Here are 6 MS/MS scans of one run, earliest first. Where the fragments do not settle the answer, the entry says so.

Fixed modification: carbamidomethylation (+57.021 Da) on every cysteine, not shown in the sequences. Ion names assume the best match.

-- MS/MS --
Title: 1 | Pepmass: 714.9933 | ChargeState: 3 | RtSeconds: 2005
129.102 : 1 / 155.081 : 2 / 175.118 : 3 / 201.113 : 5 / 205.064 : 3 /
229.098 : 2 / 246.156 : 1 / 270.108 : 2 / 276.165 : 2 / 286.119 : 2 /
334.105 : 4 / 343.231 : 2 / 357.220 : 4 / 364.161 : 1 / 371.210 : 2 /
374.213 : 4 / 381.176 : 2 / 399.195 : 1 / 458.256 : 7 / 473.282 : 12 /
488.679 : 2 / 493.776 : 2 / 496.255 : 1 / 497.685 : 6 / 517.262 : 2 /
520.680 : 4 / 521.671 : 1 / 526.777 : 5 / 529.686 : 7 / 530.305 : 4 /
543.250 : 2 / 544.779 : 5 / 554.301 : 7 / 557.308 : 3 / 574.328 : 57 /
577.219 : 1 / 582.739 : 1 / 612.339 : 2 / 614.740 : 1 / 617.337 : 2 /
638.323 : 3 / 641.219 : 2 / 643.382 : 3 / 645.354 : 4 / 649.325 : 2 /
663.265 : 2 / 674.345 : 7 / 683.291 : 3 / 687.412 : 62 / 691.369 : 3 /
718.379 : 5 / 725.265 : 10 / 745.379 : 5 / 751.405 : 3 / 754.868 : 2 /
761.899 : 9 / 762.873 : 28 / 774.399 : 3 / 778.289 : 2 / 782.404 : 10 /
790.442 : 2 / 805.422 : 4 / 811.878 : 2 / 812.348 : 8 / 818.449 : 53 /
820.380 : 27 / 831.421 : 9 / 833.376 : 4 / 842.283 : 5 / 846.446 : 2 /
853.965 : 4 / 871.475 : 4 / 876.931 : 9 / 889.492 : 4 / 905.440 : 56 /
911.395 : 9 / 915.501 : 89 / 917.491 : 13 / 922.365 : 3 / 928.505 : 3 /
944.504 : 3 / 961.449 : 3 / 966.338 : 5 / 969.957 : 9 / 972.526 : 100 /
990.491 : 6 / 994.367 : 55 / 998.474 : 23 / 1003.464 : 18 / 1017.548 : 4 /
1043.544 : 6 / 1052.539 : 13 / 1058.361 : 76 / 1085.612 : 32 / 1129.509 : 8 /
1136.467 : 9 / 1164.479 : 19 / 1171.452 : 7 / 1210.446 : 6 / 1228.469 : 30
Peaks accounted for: y1 +R 175.118 | y2 +A 246.156 | y3 +Q 374.213 | y4 +V 473.282 | y5 +T 574.328 | y6 +I 687.412 | y7 +M 818.449 | y8 +P 915.501 | y8++ 458.256 | y9 +G 972.526 | y10 +I 1085.612 | y15++ 820.380 | y16++ +L 876.931 | y17++ +G 905.440 | y18++ +E 969.957 | y19++ +G 998.474 | b2 +M[Oxidation]G 205.064 | b3 +E 334.105 | b6 +GLD[Cation:Na] 641.219 | b8 +SN 842.283 | b10 +TD 1058.361 | b11 +I 1171.452 | b12 +G 1228.469 | y5-NH3 557.308 | y15-NH3++ 811.878 | y18-NH3++ 961.449 | b3-CH4SO 270.108 | b6-CH4SO 577.219 | b10-CH4SO 994.367 | b12-CH4SO 1164.479 | int GP 155.081 | int PM 229.098 | int GPM 286.119
Putative peptide: M[Oxidation]GEGLDSNTDIGPMITVQAR, carrying a sodium ion in place of a proton (+21.982 Da) at an undetermined site
Match probability: 0.90
Observed mass: 2141.958 Da

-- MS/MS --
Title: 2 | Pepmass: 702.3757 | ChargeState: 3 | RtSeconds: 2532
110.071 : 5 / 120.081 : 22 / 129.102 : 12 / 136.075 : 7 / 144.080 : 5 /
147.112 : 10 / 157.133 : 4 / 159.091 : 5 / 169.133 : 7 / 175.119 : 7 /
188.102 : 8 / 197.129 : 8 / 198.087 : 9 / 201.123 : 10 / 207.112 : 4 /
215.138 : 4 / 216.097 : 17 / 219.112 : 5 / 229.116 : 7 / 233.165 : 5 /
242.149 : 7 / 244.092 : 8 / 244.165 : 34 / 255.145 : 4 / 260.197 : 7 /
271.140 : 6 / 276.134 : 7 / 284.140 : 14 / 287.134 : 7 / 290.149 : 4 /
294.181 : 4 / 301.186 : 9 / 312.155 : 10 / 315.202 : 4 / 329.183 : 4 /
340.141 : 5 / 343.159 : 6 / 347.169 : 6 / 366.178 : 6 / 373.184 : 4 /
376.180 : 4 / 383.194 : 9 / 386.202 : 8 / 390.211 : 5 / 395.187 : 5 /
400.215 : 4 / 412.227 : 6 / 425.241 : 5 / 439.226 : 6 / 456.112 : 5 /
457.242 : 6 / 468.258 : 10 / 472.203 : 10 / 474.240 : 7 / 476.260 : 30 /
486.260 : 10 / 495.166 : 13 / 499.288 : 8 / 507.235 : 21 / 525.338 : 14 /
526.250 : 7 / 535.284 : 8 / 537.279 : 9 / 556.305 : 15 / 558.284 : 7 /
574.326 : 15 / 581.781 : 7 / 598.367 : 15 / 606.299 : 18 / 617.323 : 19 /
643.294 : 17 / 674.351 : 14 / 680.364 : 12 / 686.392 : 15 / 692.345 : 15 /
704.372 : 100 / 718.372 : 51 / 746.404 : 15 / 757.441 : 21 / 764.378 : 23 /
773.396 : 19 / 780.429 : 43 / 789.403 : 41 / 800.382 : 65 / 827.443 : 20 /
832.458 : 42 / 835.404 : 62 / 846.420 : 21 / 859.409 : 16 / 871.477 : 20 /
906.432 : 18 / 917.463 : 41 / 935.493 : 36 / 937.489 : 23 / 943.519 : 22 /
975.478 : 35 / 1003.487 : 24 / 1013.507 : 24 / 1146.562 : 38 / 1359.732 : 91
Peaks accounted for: y1 +K 147.112 | y2 +P 244.165 | y5 +PAL 525.338 | y8 +HW[Oxidation]A 935.493 | y8++ 468.258 | y10++ +VI 574.326 | y12 +PD 1359.732 | y12++ 680.364 | b2 +NT 216.097 | b3 +I 329.183 | b4 +G 386.202 | b5 +A 457.242 | y1-H2O 129.102 | b2-H2O 198.087 | b3-NH3 312.155 | b5-H2O 439.226 | a2 188.102 | a3 301.186 | int IGA 242.149 | int GAF 276.134 | int AFA 290.149 | int GAFA 347.169 | int APDV 383.194 | int PDVI 425.241 | imm H 110.071 | imm F 120.081 | imm W 159.091
Putative peptide: NTIGAFAAPDVIHW[Oxidation]APALPK
Match probability: 0.70
Observed mass: 2104.105 Da

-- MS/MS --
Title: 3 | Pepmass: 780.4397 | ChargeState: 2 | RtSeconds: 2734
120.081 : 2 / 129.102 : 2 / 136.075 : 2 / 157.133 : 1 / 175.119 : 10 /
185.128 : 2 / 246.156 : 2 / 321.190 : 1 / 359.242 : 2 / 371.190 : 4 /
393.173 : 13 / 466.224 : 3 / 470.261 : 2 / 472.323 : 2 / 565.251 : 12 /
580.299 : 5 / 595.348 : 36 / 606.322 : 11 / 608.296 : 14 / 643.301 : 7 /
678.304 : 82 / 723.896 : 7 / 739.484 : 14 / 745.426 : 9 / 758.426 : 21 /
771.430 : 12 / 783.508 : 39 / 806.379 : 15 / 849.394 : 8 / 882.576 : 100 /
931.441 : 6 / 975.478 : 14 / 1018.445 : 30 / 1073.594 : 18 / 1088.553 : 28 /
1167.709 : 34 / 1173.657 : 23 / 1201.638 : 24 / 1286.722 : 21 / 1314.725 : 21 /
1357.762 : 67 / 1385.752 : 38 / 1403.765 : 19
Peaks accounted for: y1 +R 175.119 | y2 +A 246.156 | y3 +I 359.242 | y4 +I 472.323 | y7 +PTL 783.508 | y8 +V 882.576 | y11++ +VAD[Cation:Na] 595.348 | y14++ +AAD 723.896 | b2 +LA 185.128 | b4 +AD 371.190 | b5 +V 470.261 | b7 +AD[Cation:Na] 678.304 | b10 +VPT 975.478 | b11 +L 1088.553 | b12 +I 1201.638 | b13 +I 1314.725 | b14 +A 1385.752 | y10-NH3 1073.594 | y12-H2O 1286.722 | y13-H2O 1357.762 | a2 157.133 | parent-H2O++ 771.430
Putative peptide: LAADVADVPTLIIAR, carrying a sodium ion in place of a proton (+21.982 Da) at an undetermined site
Match probability: 0.90
Observed mass: 1558.865 Da

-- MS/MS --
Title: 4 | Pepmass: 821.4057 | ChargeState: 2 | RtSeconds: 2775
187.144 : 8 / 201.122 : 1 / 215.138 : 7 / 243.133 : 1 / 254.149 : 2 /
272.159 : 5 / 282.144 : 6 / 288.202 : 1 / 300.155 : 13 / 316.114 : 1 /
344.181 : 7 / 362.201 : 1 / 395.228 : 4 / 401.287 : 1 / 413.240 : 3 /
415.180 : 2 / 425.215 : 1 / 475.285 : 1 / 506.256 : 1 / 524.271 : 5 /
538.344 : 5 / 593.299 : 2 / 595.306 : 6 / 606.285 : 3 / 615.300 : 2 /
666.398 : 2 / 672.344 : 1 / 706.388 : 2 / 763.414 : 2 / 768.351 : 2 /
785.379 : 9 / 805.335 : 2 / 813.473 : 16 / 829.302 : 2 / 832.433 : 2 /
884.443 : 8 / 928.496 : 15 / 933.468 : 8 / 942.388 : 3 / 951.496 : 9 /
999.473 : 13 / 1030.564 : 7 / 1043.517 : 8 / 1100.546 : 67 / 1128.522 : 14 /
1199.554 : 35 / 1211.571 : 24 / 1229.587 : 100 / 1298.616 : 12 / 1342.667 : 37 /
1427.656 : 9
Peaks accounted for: y3 +TFK 395.228 | y4 +E 524.271 | y5 +A 595.306 | y6 +W[Trp->Kynurenin] 785.379 | y7 +V 884.443 | y8 +D 999.473 | y9 +E 1128.522 | y10 +A 1199.554 | y11 +V 1298.616 | y12 +E 1427.656 | b2 +TL 215.138 | b3 +E 344.181 | y4-H2O 506.256 | y6-NH3 768.351 | a2 187.144 | int LE 243.133 | int EVA-H2O 282.144 | int EVA 300.155 | int AED 316.114 | int LEVA 413.240 | int VAED 415.180
Putative peptide: TLEVAEDVW[Trp->Kynurenin]AETFK
Match probability: 0.90
Observed mass: 1640.797 Da

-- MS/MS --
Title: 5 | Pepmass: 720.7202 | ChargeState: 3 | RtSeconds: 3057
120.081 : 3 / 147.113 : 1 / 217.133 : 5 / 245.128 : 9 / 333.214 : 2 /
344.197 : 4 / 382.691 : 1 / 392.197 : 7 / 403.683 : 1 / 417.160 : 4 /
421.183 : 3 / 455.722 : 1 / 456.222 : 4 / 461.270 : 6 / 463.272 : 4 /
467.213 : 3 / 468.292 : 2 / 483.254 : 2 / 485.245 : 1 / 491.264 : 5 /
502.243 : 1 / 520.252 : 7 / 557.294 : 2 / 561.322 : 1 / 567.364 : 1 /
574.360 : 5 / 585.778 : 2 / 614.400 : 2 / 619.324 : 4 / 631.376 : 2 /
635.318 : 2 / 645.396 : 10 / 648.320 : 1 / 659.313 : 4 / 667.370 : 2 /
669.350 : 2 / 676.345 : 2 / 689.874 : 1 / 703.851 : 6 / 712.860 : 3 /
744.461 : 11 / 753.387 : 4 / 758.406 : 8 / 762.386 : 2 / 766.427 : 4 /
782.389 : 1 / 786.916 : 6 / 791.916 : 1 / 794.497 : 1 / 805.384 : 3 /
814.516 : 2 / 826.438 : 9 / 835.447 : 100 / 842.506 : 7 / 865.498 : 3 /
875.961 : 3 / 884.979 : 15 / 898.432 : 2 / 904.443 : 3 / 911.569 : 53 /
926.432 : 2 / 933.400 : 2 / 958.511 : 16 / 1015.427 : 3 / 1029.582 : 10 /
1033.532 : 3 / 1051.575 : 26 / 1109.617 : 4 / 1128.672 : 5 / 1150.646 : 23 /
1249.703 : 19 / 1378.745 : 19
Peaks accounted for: y1 +K 147.113 | y3 +SV 333.214 | y5 +GA 461.270 | y6 +I 574.360 | y7 +A 645.396 | y8 +V 744.461 | y11 +GE[Cation:Na]V 1051.575 | y12 +V 1150.646 | y13 +V 1249.703 | y14 +E 1378.745 | y14++ 689.874 | y15++ +H 758.406 | y16++ +G 786.916 | y17++ +P 835.447 | y18++ +V 884.979 | y19++ +F 958.511 | b2 +FP 245.128 | b3 +F 392.197 | b4 +V 491.264 | b7 +PGH 782.389 | b8++ +E 456.222 | b12++ 659.313 | y17-H2O++ 826.438 | y18-H2O++ 875.961 | b7-H2O++ 382.691 | a2 217.133 | a4 463.272 | int PFV 344.197 | int PGHE 421.183 | int PGHEV 520.252 | imm F 120.081
Putative peptide: FPFVPGHEVVGEVVAIGASVK plus a sodium ion in place of a proton (+21.982 Da), site not determined
Match probability: 0.90
Observed mass: 2159.139 Da

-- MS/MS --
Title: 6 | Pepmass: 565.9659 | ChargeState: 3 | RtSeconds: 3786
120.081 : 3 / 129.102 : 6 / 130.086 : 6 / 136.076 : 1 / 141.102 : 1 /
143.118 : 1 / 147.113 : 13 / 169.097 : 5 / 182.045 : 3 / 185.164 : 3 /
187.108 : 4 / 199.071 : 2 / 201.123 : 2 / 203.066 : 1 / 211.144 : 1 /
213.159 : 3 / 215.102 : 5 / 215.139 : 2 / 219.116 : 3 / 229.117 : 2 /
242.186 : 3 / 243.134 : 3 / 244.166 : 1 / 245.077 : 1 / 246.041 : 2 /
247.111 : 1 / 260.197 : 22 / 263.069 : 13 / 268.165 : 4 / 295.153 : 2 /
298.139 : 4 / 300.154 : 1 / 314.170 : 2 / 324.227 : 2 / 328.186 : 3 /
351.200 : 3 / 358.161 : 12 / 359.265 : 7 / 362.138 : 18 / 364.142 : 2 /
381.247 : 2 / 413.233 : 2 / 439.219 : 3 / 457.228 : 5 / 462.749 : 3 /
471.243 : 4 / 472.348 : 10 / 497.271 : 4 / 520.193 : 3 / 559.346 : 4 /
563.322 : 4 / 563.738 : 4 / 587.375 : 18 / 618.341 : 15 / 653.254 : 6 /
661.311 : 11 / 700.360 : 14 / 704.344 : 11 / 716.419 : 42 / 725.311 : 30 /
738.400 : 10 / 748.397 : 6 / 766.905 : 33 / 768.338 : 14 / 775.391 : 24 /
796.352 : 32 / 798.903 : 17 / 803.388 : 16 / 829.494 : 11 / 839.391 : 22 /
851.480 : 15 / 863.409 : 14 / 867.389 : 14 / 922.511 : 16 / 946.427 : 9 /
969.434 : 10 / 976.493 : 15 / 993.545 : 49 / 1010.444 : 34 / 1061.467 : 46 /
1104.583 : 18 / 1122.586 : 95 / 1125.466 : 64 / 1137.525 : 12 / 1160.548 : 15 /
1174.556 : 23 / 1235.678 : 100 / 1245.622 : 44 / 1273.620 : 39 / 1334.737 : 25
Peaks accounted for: y1 +K 147.113 | y2 +L 260.197 | y3 +V 359.265 | y4 +L 472.348 | y5 +D 587.375 | y6 +E 716.419 | y7 +L 829.494 | y10 +E[Cation:Na]AA 1122.586 | y11 +I 1235.678 | y11++ 618.341 | y12 +V 1334.737 | y14++ +DM[Oxidation] 798.903 | b2 +VD 215.102 | b3 +M[Oxidation] 362.138 | b6 +VIE[Cation:Na] 725.311 | b7 +A 796.352 | b8 +A 867.389 | y1-H2O 129.102 | y1-NH3 130.086 | y2-H2O 242.186 | y10-H2O 1104.583 | b3-CH4SO 298.139 | b6-CH4SO 661.311 | b8-CH4SO 803.388 | b11-CH4SO 1160.548 | b12-CH4SO 1273.620 | a2 187.108 | a8 839.391 | int VI-CO 185.164 | int DL-CO 201.123 | int VI 213.159 | int LE-CO 215.139 | int M[Oxidation]V-CO 219.116 | int DL 229.117 | int LE 243.134 | int ED 245.077 | int M[Oxidation]V 247.111 | int DM[Oxidation] 263.069 | int ALE 314.170 | int DLV 328.186 | int LED 358.161 | int EDLV 457.228 | int LEDL 471.243
Putative peptide: VDM[Oxidation]VIEAALEDLVLK and a sodium ion in place of a proton (+21.982 Da), position not fixed by the fragments
Match probability: 0.90
Observed mass: 1694.876 Da

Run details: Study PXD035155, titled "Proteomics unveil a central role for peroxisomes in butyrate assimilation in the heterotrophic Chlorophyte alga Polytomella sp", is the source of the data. Species of origin: Polytomella sp. SAG 198.80. Conditions of this sample: strain: SAG 198.80; material: cells; medium: HBP medium with butyrate (1 gC/L); time: exponential growth phase. The proteins underwent trypsin digestion. Mass spectrometer: Q Exactive HF.